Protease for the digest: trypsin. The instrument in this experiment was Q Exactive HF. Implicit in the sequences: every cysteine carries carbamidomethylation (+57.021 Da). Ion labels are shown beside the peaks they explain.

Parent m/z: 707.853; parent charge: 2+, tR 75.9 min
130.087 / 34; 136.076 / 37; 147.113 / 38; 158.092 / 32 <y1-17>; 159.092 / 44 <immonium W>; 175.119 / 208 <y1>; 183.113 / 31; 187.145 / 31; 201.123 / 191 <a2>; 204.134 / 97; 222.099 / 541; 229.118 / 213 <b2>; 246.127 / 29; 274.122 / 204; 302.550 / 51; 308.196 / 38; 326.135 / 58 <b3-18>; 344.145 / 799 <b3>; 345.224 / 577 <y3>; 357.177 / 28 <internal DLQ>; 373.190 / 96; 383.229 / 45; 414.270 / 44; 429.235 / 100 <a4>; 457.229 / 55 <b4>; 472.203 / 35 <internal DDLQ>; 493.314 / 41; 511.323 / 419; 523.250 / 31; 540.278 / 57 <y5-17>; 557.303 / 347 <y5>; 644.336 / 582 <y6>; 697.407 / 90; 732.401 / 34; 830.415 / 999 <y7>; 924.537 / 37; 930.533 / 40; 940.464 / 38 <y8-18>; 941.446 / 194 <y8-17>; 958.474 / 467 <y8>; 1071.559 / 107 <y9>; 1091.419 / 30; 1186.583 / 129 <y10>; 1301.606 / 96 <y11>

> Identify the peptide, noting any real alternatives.
IDDLQWSPDGLR (99%)

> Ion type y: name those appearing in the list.
y1, y3, y5, y6, y7, y8, y9, y10 and y11.

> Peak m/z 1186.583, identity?
The ion y10 accounts for m/z 1186.583: the last 10 residues (DLQWSPDGLR), charge 1+.

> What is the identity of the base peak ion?
The ion y7 gives the peak at m/z 830.415; it corresponds to the last 7 residues (WSPDGLR), charge 1+.

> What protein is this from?
66 kDa stress protein (KK1_023812, A0A151TK89), residues 104 to 115.